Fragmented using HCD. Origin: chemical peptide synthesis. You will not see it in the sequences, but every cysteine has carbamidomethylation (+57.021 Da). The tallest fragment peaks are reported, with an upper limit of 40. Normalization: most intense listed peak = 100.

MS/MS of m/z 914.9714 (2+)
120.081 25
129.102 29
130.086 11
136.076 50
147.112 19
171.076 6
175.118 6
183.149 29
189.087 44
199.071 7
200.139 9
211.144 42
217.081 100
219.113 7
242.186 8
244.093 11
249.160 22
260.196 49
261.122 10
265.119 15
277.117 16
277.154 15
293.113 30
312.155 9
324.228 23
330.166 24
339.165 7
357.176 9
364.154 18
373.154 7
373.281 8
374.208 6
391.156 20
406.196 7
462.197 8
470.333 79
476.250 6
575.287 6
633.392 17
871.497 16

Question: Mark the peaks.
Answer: 120.081 immonium F; 129.102 y1-H2O; 130.086 y1-NH3; 136.076 immonium Y; 147.112 y1; 183.149 int PI-CO; 189.087 a2; 199.071 b2-H2O; 211.144 int PI; 217.081 b2; 219.113 int AF; 242.186 y2-H2O; 244.093 int EN; 249.160 int IY-CO; 260.196 y2; 261.122 int YP; 265.119 int YE-CO; 277.117 int FE; 277.154 int IY; 293.113 int YE; 312.155 b3-H2O; 324.228 int PIL; 330.166 b3; 339.165 int ENI-H2O; 357.176 int ENI; 373.281 y3; 374.208 int IYP; 406.196 int EIY; 462.197 int AFEN; 470.333 y4; 633.392 y5

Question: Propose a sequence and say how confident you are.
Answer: SEIYEAFENIYPILK - 0.99

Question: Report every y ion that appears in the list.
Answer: y1, y2, y3, y4 and y5.